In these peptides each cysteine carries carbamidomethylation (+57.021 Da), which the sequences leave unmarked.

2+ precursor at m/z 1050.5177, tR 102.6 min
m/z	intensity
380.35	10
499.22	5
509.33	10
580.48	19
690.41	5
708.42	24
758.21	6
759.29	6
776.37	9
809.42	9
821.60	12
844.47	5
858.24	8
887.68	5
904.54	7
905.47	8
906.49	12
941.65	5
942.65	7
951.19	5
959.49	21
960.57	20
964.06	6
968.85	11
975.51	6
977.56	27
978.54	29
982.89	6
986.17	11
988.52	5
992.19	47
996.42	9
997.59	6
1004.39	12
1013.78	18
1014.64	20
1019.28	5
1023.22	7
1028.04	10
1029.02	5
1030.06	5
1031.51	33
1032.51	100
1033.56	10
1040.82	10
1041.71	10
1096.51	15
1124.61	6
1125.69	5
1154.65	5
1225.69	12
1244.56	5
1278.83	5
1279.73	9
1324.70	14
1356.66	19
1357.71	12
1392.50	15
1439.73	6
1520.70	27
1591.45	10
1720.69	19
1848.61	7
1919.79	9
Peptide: NTVMCAVVEQFLQAEQAR(+6) 99%
Elemental formula: C82[13C]6H144N26O29S2; Monoisotopic mass: 2099.0235 Da; Precursor mass error: -1.3 ppm; Matched intensity: 30%; Bonds covered: 9 of 17; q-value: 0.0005; Organism: Mus musculus; Order taken from the database: N1-V7, Q10-F11, Q16-A17
Fragment ions: 380.35 [y3], 509.33 [y4], 580.48 [y5], 708.42 [y6], 821.60 [y7], 1096.51 [y9], 1225.69 [y10], 1324.70 [y11], 776.37 [b7], 1004.39 [b9], 1279.73 [b11], 1392.50 [b12], 1520.70 [b13], 1720.69 [b15], 1919.79 [b17], 690.41 [y6-H2O], 758.21 [b7-H2O], 759.29 [b7-NH3], 858.24 [b8-NH3], 1041.71 [parent-H2O^2]

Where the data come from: Species sampled: Mus musculus. Conditions of this sample: strain: TtT/GF; material: cultured cells; silac mix: vehicle (light) and SB431542 TGFβ receptor I inhibitor (heavy); fraction: fraction 4. The enzyme used for digestion was trypsin. For these measurements the instrument was LTQ Orbitrap. Low-resolution MS/MS; allow 0.5 m/z on fragment masses.